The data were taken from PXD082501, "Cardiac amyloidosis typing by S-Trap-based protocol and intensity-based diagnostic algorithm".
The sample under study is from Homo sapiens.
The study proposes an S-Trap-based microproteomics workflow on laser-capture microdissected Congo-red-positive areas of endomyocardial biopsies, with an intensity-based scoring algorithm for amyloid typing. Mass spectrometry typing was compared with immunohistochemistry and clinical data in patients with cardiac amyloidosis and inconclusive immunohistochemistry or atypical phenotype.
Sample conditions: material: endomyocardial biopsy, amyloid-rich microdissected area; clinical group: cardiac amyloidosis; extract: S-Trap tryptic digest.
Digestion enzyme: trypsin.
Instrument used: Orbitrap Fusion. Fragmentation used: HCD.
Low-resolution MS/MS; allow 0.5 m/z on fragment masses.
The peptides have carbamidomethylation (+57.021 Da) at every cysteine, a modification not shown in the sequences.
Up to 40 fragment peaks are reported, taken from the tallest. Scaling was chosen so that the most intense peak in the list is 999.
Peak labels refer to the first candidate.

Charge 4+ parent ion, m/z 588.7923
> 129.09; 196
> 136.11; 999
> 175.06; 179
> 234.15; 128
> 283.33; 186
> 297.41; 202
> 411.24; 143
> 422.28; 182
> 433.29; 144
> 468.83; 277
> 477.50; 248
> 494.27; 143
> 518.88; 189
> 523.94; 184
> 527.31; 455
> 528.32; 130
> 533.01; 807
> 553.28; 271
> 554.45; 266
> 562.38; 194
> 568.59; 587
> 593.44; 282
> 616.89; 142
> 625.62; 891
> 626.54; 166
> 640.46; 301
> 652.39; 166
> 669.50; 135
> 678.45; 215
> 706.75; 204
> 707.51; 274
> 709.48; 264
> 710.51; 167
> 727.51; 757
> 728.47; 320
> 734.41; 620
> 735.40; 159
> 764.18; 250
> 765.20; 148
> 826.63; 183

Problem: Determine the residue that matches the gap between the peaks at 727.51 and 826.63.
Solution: Measured gap 99.12 versus residue mass 99.07: a match to valine (V).

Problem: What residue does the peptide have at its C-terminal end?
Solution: Arginine [R].

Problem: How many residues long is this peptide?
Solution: Residue count: 20.

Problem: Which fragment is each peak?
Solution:
527.31,y4
640.46,y5
727.51,y6
826.63,y7
593.44,b5
297.41,b5++
468.83,b8++
533.01,b9++
568.59,b10++
625.62,b11++
764.18,b13++
136.11,Imm-Y
528.32,y4 isotope
728.47,y6 isotope

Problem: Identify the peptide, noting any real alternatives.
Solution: IRDAHLDDQANYNVSLTNHR
Confidence: firm

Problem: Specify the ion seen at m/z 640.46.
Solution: m/z 640.46 = y5; the last 5 residues (LTNHR), charge 1+.